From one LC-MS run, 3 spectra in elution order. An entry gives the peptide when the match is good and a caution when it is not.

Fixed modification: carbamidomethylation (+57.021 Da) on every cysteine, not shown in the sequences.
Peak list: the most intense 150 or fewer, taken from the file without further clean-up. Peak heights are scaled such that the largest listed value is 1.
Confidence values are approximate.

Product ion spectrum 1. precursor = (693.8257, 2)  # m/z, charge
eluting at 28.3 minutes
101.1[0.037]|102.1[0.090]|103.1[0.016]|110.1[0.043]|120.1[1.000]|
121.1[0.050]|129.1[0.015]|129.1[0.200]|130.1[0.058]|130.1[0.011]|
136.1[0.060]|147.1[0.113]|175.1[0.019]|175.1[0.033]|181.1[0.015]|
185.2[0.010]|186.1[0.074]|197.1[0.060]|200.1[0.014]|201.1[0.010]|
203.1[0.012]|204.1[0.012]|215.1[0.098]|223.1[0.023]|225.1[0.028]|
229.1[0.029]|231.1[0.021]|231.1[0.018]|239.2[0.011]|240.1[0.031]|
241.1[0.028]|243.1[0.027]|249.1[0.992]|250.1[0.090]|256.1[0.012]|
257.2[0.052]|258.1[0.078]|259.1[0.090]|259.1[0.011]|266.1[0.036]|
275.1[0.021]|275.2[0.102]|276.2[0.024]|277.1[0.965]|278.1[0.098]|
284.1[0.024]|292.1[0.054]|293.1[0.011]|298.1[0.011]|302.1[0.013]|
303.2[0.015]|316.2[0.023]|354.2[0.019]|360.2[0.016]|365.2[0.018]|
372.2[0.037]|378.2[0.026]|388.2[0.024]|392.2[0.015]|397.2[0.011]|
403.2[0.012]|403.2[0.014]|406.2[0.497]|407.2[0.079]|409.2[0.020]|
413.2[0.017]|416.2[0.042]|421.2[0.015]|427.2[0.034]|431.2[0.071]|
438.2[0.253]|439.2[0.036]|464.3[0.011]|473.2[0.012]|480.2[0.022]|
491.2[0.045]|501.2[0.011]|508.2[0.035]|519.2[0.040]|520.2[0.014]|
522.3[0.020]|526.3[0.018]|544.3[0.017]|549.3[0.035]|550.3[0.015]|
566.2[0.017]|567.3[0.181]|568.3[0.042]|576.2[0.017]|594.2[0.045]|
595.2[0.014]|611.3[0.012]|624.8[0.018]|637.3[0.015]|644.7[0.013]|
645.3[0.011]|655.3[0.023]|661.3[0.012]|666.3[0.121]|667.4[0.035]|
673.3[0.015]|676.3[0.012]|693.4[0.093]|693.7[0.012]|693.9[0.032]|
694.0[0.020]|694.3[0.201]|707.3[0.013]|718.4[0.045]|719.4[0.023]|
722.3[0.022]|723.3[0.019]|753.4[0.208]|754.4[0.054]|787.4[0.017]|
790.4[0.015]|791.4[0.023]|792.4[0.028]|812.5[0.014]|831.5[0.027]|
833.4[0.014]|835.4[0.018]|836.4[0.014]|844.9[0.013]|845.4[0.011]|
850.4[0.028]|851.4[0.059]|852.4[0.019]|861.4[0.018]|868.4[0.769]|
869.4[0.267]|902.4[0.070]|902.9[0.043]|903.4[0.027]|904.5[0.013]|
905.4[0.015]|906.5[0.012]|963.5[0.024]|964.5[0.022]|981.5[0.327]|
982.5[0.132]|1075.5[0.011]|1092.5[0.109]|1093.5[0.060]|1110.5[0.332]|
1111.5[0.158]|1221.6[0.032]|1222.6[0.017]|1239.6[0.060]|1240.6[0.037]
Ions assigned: -
Match: unidentified

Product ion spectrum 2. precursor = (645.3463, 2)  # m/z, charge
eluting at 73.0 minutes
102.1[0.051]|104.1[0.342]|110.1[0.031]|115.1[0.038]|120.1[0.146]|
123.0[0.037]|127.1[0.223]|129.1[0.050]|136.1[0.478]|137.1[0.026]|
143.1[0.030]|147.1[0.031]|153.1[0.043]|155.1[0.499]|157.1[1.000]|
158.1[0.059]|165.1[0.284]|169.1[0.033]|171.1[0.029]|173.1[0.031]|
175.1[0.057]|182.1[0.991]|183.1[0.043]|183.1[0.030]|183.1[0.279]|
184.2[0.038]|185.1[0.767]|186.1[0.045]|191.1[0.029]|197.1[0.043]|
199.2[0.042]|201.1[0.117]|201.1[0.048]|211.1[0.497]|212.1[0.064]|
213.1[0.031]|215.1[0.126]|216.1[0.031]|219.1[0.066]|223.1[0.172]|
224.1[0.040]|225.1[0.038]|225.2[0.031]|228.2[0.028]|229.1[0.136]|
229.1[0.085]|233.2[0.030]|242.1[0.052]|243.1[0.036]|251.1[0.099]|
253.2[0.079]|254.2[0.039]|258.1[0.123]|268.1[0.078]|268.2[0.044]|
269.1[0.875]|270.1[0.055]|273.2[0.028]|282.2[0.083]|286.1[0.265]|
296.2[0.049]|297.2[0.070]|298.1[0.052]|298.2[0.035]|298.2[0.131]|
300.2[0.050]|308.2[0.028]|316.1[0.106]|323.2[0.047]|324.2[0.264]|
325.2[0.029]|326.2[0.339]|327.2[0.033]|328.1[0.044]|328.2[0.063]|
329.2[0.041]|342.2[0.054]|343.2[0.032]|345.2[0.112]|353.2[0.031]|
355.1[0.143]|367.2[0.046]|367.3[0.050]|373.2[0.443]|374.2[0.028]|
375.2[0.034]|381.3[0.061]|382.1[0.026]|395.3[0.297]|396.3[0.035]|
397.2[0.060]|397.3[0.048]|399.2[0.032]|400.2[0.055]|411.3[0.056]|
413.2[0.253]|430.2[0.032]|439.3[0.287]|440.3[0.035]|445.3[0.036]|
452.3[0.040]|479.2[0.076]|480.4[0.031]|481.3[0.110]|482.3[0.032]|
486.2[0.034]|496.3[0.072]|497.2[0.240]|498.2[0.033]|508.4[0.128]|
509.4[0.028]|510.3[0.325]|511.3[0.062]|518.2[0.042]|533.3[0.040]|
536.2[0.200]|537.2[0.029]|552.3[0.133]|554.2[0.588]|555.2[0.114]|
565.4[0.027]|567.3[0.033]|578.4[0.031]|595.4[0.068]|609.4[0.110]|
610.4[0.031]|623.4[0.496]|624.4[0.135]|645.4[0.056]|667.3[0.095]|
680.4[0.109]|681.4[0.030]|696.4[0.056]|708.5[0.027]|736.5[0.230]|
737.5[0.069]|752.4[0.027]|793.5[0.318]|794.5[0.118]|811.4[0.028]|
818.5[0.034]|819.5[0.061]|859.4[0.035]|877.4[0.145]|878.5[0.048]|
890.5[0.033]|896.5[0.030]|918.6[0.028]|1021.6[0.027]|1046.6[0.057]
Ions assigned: 157.1 -> y1-H2O, 175.1 -> y1, 182.1 -> b2-H2O, 253.2 -> b3-H2O, 367.3 -> b4-NH3, 510.3 -> y9++, 552.3 -> y4, 623.4 -> y5, 624.4 -> y5 M+1, 736.5 -> y6, 737.5 -> y6 M+1, 793.5 -> y7, 794.5 -> y7 M+1
Match: AQAILGLAETM(ox)R (prob. 0.45)

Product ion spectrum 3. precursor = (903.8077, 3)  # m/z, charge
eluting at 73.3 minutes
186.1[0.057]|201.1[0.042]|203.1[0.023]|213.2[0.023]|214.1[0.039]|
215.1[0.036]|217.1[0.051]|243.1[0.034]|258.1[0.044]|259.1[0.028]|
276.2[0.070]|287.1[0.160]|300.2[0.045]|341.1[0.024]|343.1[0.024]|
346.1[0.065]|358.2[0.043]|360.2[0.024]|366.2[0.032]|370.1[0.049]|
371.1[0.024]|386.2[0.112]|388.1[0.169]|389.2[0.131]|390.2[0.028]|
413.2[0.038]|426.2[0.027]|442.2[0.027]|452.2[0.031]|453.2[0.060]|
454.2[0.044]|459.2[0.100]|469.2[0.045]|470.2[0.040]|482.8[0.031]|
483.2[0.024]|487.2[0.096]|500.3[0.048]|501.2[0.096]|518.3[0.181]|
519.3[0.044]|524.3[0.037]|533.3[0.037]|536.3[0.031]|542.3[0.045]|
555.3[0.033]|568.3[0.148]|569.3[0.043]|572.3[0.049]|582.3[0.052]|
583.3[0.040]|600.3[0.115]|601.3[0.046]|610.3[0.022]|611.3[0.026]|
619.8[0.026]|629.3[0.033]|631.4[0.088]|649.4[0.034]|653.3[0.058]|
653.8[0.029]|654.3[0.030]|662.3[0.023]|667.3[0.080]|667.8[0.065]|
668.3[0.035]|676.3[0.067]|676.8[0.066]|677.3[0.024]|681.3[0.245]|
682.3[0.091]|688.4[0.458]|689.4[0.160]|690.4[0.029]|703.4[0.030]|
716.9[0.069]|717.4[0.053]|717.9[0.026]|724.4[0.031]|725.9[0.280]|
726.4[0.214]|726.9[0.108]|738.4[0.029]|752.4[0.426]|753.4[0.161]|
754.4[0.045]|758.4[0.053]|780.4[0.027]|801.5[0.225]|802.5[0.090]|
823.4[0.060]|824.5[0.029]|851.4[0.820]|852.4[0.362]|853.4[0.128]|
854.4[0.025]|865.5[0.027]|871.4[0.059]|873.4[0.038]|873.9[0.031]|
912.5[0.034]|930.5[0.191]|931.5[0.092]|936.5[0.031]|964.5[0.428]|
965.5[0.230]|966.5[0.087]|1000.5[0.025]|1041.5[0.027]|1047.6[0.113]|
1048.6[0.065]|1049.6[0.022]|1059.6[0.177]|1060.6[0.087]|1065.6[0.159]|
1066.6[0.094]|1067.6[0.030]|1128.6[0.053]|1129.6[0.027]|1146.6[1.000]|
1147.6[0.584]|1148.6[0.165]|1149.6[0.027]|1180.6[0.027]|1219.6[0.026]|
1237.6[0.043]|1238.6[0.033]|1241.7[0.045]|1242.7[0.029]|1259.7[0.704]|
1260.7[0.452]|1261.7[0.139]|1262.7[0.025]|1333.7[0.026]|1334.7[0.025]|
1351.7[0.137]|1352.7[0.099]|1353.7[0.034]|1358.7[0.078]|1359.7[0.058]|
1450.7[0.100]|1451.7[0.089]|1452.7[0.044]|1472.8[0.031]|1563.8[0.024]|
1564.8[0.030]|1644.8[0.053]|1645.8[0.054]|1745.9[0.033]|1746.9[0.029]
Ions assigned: 203.1 -> b2, 258.1 -> y2-H2O, 276.2 -> y2, 389.2 -> y3, 390.2 -> y3 M+1, 453.2 -> b4, 500.3 -> y4-H2O, 501.2 -> y4-NH3, 518.3 -> y4, 519.3 -> y4 M+1, 568.3 -> b5, 569.3 -> b5 M+1, 631.4 -> y5, 681.3 -> b6, 682.3 -> b6 M+1, 688.4 -> y6, 689.4 -> y6 M+1, 725.9 -> b14++, 752.4 -> b7, 753.4 -> b7 M+1, 801.5 -> y7, 802.5 -> y7 M+1, 851.4 -> b8, 852.4 -> b8 M+1, 912.5 -> y8-H2O, 930.5 -> y8, 931.5 -> y8 M+1, 964.5 -> b9, 965.5 -> b9 M+1, 1041.5 -> y9-H2O, 1047.6 -> b10-H2O, 1048.6 -> b10-H2O M+1, 1059.6 -> y9, 1060.6 -> y9 M+1, 1065.6 -> b10, 1066.6 -> b10 M+1, 1146.6 -> y10, 1147.6 -> y10 M+1, 1241.7 -> y11-H2O, 1259.7 -> y11, 1260.7 -> y11 M+1, 1358.7 -> y12, 1359.7 -> y12 M+1, 1472.8 -> y13
Match: AMLHDIAVLTNGNVISEEIGLELEK via the M+1 peak (prob. 0.90)
Modifications: none
Molecular formula: C118H198N30O40S
Calculated monoisotopic mass: 2707.4102 Da
Bonds covered: 20 of 24

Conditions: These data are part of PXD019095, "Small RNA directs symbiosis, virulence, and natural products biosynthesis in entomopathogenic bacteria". The biological material was derived from Photorhabdus laumondii. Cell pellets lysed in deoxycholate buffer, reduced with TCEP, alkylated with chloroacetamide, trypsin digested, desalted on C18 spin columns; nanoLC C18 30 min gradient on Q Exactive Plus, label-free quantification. Enzyme used for proteolysis: trypsin. Low-resolution MS/MS; allow 0.5 m/z on fragment masses.